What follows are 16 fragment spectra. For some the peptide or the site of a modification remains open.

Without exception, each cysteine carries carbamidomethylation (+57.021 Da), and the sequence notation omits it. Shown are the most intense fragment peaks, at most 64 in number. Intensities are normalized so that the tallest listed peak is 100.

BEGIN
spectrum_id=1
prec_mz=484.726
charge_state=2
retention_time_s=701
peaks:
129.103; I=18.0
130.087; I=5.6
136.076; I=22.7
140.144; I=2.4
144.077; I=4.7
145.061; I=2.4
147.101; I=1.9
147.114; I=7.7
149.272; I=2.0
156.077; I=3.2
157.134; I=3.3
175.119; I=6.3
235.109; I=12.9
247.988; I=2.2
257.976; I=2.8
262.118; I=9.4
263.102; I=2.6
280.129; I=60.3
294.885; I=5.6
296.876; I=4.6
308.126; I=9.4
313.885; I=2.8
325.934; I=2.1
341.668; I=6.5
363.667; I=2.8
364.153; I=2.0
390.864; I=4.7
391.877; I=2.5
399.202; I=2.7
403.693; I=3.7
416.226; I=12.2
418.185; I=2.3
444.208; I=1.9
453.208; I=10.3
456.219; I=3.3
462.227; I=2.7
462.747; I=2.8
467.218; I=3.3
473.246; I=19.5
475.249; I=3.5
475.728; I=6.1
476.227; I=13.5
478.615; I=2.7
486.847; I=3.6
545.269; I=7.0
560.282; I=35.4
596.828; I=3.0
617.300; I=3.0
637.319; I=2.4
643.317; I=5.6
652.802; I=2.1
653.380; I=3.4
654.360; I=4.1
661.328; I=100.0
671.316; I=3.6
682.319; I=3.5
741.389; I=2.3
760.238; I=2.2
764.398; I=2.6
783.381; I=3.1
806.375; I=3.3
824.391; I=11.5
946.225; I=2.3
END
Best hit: unassigned

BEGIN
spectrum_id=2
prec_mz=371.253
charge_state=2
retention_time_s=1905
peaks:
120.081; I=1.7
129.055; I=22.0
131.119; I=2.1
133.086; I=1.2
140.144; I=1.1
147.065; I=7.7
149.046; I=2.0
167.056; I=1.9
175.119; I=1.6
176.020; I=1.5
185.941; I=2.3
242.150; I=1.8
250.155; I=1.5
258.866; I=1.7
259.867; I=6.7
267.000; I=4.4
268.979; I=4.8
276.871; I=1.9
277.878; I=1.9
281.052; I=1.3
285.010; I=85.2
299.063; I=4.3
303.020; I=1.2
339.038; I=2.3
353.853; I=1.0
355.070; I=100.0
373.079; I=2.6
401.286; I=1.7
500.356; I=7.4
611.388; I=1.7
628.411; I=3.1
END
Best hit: LGAVILR
Chance of being right: 30%
Next best: LGAVLLR (30%); none of these (40%)
I/L variants: identical fragment masses.
Peak assignments under the best match: 175.119 y1; 401.286 y3; 500.356 y4; 628.411 y6; 242.150 b3; 611.388 y6-NH3

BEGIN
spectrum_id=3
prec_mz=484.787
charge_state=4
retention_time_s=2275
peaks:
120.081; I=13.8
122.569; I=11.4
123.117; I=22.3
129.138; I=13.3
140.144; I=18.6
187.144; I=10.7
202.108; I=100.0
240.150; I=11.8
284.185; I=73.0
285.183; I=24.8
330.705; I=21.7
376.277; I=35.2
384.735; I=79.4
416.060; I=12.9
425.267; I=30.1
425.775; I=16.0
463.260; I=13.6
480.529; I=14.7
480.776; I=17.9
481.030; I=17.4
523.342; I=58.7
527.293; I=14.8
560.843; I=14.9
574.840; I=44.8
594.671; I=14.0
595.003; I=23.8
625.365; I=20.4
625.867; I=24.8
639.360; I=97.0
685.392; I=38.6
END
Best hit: unassigned

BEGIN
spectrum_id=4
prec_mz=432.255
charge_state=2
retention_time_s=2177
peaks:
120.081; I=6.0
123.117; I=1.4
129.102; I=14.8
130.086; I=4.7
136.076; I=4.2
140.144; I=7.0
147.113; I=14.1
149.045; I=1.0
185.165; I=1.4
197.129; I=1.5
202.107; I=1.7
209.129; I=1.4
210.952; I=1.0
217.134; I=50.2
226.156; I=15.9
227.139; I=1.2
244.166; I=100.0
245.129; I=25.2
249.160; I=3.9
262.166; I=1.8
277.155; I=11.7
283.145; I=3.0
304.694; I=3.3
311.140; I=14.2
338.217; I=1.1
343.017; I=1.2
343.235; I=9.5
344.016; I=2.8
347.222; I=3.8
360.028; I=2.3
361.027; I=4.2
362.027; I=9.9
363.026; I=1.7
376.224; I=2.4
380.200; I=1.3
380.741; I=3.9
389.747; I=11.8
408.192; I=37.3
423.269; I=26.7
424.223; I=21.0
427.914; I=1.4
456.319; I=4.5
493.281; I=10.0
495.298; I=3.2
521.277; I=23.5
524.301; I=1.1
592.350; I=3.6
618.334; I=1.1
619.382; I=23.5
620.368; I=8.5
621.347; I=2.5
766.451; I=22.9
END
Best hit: PFYLVPK
Chance of being right: 90%
Peak assignments: 147.113 y1; 244.166 y2; 343.235 y3; 456.319 y4; 619.382 y5; 766.451 y6; 245.129 b2; 408.192 b3; 521.277 b4; 129.102 y1-H2O; 130.086 y1-NH3; 226.156 y2-H2O; 227.139 y2-NH3; 217.134 a2; 380.200 a3; 493.281 a4; 197.129 int(VP); 249.160 int(YL-CO); 277.155 int(YL); 283.145 int(FY-CO); 311.140 int(FY); 376.224 int(YLV); 424.223 int(FYL); 120.081 immonium F; 136.076 immonium Y

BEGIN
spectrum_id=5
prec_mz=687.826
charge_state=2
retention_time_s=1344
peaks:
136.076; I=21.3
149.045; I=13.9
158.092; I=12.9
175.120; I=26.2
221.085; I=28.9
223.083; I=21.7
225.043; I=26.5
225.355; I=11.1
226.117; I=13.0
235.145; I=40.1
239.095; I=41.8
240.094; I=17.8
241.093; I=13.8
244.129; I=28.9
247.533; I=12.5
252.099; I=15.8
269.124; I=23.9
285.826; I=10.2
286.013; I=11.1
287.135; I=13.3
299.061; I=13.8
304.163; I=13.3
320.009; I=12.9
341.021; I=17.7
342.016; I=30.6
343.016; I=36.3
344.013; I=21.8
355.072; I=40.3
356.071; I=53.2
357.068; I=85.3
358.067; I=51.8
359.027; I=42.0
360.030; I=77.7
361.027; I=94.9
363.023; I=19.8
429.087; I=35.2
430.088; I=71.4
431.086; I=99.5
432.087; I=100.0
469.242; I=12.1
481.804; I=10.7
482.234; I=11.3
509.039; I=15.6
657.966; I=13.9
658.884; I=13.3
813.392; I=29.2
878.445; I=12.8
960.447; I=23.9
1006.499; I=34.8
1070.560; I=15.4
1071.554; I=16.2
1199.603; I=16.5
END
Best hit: not identified

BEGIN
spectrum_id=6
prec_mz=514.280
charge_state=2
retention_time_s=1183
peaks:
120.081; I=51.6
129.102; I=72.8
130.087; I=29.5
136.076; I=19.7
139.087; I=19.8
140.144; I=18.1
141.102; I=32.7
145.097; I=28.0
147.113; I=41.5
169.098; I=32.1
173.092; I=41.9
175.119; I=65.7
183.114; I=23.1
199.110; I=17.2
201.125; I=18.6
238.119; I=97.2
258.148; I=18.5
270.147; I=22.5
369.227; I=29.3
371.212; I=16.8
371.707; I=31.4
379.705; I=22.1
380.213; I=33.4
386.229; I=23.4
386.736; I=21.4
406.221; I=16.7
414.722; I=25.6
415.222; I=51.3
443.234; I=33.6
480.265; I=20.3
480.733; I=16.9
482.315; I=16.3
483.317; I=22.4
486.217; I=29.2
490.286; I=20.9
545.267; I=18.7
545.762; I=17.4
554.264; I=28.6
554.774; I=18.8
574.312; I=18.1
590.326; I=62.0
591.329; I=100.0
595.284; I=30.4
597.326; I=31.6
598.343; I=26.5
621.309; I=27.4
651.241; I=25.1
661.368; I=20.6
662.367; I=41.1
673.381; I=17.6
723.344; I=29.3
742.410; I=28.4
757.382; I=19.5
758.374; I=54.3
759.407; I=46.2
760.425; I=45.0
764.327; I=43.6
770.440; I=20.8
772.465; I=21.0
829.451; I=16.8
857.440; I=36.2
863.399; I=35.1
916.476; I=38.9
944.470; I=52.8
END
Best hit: none found

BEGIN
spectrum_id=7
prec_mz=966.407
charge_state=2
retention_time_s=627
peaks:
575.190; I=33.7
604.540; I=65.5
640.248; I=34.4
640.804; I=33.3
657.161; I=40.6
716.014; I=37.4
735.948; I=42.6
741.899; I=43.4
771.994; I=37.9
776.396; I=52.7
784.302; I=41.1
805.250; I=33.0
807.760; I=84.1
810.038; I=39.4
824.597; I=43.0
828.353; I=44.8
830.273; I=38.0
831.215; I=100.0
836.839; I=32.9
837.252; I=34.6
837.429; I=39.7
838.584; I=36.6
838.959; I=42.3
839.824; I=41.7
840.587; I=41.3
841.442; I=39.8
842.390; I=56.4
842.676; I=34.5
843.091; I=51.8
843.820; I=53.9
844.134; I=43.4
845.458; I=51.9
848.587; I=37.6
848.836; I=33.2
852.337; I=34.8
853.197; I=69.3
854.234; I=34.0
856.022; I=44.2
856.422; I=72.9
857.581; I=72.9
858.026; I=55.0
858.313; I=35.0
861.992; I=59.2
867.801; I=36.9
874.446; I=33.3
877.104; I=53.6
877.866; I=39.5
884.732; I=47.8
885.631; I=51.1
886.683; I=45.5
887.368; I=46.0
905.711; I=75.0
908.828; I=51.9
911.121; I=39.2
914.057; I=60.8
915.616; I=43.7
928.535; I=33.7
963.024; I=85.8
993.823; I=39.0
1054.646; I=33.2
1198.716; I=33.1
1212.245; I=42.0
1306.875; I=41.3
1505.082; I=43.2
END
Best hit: no reliable match

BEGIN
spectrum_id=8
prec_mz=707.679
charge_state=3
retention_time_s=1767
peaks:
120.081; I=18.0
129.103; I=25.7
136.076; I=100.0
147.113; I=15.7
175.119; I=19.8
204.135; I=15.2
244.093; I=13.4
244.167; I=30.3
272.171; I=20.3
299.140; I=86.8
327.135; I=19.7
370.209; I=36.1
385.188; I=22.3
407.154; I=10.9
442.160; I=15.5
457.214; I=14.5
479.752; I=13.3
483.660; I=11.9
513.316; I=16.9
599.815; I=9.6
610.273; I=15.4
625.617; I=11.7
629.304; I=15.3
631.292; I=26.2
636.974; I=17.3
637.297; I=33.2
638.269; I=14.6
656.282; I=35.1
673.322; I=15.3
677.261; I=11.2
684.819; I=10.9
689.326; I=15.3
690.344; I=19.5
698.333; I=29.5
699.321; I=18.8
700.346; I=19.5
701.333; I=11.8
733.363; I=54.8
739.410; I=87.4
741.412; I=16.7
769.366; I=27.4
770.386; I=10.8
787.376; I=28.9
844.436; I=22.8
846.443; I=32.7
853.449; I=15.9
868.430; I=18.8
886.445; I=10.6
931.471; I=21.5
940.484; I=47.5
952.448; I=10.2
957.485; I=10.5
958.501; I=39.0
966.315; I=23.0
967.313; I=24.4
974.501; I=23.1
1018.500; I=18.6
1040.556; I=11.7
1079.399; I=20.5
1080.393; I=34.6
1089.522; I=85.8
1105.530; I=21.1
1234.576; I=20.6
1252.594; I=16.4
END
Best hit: none found

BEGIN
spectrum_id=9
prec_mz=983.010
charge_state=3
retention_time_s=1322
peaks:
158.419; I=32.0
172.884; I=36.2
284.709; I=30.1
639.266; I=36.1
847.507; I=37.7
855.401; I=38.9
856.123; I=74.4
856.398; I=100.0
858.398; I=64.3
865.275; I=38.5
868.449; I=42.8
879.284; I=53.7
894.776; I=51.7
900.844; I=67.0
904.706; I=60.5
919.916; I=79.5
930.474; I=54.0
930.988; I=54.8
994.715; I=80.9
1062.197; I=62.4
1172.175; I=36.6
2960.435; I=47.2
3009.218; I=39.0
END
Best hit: no reliable match

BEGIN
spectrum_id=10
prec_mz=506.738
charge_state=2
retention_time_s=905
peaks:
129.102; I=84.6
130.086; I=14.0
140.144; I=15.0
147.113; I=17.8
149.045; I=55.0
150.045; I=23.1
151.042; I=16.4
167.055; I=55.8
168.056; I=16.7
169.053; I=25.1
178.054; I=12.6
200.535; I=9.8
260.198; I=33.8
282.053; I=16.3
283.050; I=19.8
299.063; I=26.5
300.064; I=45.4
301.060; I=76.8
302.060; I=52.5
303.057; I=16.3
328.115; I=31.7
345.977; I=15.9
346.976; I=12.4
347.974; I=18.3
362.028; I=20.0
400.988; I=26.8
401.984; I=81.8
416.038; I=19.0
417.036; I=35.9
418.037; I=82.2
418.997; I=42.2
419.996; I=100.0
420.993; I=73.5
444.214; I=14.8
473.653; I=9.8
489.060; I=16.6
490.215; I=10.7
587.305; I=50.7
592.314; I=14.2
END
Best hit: unknown

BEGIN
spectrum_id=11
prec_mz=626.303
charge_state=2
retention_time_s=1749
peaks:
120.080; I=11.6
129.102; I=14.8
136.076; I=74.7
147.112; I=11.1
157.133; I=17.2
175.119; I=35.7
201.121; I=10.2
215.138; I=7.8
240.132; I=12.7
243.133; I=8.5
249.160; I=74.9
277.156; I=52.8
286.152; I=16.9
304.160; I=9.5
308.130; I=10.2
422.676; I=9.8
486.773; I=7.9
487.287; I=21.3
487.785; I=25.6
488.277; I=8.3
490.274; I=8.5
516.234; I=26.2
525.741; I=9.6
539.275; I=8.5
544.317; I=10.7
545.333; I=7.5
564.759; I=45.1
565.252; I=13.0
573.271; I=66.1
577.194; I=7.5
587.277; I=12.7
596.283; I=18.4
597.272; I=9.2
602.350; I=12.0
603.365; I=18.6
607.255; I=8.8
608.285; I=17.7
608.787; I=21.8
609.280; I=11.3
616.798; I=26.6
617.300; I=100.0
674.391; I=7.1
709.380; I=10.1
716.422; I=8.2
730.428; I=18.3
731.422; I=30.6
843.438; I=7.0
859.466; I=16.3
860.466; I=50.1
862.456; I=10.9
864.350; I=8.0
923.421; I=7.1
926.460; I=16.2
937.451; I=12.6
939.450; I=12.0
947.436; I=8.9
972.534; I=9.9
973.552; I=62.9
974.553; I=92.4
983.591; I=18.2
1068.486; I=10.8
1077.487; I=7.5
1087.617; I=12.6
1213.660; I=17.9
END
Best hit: unidentified

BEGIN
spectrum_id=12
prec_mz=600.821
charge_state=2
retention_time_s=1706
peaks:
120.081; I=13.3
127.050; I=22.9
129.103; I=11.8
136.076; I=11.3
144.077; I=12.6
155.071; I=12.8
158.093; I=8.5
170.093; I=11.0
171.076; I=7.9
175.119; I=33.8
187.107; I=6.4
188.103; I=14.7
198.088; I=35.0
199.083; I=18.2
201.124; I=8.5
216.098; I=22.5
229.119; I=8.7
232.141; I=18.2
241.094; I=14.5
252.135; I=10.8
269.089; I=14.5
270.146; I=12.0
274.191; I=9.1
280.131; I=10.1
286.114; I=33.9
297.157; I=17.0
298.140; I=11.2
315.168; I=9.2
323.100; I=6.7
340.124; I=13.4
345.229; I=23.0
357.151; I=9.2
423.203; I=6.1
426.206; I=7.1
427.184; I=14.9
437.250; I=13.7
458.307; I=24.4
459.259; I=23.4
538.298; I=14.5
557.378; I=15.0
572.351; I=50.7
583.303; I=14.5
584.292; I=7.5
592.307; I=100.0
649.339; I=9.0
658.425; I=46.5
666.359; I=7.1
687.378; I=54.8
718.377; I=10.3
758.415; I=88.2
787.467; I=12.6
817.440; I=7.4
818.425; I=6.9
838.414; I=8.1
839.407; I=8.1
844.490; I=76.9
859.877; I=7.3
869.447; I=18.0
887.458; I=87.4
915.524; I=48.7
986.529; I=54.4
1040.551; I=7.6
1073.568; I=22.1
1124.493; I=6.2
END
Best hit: none found

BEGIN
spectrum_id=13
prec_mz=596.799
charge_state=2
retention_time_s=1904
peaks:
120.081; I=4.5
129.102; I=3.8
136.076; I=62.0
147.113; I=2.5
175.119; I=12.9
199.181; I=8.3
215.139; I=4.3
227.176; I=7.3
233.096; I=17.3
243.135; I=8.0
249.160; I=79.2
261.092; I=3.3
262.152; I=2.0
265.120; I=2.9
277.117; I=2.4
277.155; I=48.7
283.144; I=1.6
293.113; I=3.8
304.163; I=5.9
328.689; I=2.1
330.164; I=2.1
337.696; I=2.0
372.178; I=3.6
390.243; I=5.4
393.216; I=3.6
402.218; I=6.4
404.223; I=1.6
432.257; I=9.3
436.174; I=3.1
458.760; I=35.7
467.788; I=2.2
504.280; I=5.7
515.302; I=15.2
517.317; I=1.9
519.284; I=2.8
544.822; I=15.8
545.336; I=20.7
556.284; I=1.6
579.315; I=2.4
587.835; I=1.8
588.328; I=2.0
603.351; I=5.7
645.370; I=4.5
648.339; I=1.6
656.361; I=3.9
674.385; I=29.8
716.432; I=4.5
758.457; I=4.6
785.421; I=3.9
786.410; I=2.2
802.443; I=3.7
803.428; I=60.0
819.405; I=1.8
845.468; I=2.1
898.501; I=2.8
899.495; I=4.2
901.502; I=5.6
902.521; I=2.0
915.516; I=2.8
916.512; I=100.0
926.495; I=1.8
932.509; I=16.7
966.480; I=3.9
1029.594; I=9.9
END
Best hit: M[Oxidation]ELEIEKER
Chance of being right: 85%
Next best: none of these (15%)
Peak assignments: 175.119 y1; 304.163 y2; 432.257 y3; 674.385 y5; 337.696 y5^2; 803.428 y6; 402.218 y6^2; 916.512 y7; 458.760 y7^2; 328.689 y5-H2O^2; 785.421 y6-H2O; 393.216 y6-H2O^2; 898.501 y7-H2O; 899.495 y7-NH3; 215.139 int(EL-CO); 243.135 int(EL); 372.178 int(ELE)

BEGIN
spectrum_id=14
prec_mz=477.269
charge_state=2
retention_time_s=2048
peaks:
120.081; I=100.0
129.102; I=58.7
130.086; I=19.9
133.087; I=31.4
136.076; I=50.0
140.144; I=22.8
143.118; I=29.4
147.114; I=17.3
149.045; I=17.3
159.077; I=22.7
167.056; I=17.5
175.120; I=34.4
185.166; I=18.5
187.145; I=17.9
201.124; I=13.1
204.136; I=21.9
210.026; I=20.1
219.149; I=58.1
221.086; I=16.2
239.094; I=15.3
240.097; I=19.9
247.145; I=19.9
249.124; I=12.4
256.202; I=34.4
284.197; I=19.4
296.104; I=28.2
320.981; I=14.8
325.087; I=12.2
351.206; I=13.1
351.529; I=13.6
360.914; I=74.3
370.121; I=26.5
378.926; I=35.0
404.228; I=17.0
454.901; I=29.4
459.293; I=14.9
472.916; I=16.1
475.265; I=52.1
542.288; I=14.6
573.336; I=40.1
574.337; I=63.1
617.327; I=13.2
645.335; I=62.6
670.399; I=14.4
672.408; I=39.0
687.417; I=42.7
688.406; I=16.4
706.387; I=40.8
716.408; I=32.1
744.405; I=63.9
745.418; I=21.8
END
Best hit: none found

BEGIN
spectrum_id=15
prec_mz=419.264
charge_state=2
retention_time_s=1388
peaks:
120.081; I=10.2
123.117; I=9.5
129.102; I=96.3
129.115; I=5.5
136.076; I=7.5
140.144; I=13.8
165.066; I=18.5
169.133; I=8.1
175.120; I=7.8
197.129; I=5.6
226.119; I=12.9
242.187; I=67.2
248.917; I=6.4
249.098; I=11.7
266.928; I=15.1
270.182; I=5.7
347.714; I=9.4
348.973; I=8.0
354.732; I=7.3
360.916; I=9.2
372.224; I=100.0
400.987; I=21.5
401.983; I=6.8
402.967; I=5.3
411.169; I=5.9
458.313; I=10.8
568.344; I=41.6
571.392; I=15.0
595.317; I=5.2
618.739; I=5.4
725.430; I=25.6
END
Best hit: unknown

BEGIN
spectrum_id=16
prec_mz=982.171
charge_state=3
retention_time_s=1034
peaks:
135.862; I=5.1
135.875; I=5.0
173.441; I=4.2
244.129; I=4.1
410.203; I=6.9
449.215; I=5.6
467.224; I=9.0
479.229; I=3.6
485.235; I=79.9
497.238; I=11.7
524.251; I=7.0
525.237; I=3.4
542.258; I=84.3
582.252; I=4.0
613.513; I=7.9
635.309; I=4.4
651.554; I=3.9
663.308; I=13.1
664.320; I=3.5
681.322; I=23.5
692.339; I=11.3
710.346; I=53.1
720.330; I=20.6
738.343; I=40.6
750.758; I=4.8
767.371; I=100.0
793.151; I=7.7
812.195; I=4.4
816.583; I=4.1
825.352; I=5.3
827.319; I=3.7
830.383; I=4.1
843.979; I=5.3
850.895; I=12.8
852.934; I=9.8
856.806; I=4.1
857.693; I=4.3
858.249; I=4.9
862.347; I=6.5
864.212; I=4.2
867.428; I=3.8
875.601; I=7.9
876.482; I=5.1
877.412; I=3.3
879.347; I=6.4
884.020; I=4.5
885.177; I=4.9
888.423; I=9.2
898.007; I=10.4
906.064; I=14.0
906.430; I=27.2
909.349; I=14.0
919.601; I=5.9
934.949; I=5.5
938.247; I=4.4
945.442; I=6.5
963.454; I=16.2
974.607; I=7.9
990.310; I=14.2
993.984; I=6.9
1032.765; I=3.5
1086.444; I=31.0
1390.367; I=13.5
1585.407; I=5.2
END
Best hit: no confident match

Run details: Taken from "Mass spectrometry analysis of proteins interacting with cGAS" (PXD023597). The biological material was derived from Homo sapiens. Sample details: strain: HEK293A; material: cell lysate immunoprecipitate; extract: S-protein agarose pull-down, SDS-PAGE gel slices, trypsin digest. Digestion enzyme: trypsin. Mass spectrometer: LTQ Orbitrap Elite. Fragmentation method: HCD.